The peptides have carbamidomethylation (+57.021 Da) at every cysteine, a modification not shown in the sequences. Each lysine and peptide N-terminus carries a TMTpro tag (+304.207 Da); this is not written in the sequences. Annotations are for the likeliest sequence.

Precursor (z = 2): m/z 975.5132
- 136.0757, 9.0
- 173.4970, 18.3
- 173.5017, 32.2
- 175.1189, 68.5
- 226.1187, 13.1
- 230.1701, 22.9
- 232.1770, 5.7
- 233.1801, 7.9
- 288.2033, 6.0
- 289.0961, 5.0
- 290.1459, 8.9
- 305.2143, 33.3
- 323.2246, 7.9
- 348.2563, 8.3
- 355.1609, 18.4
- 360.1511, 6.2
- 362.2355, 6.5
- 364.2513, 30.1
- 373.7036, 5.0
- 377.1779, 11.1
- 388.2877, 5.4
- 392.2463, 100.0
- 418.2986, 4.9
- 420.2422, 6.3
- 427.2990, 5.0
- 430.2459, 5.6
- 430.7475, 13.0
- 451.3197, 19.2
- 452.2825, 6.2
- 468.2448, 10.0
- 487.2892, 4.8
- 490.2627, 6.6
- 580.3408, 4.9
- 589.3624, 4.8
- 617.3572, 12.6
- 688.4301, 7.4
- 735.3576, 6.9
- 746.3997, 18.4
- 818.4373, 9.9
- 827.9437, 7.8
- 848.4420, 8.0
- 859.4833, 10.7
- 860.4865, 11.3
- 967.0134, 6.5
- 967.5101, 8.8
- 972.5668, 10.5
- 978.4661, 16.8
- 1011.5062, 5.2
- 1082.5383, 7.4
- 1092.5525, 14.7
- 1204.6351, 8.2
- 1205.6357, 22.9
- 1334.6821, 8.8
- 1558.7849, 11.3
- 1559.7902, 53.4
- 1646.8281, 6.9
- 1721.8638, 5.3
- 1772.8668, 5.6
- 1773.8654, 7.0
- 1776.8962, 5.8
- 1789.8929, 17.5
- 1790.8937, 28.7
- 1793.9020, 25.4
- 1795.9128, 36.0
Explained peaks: {"175.12": "y1 +R", "290.15": "y2 +D", "377.18": "y3 +S", "490.26": "y4 +I", "818.44": "y8", "978.47": "y9 +C", "1204.64": "y11 +LL", "1558.78": "y14 +PQE", "392.25": "b1 +S", "617.36": "b3 +PQ", "746.40": "b4 +E", "859.48": "b5 +L", "972.57": "b6 +L", "360.15": "y3-NH3", "364.25": "a1", "589.36": "a3", "967.01": "precursor-NH3(2+)", "289.10": "internal CGA", "355.16": "internal PQE", "468.24": "internal PQEL", "305.21": "tag ion", "860.49": "b5 13C", "967.51": "precursor-NH3(2+) 13C"}
Possible peptides:
  SPQELLCGASLISDR (99%)
Modified residues: only the fixed ones; Elemental formula: C76[13C]7H141N21[15N]2O28S; Calculated monoisotopic mass: 1949.0213 Da; Precursor mass error: -4.8 ppm; Observed mass: 1949.012 Da; Stretches of unproven order: P2-Q3, G8-L11

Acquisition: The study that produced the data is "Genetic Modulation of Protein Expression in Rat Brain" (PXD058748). Source species: Rattus norvegicus. Experimental condition: material: whole brain. The proteins were cleaved with trypsin. Which instrument and fragmentation? Orbitrap Fusion and HCD.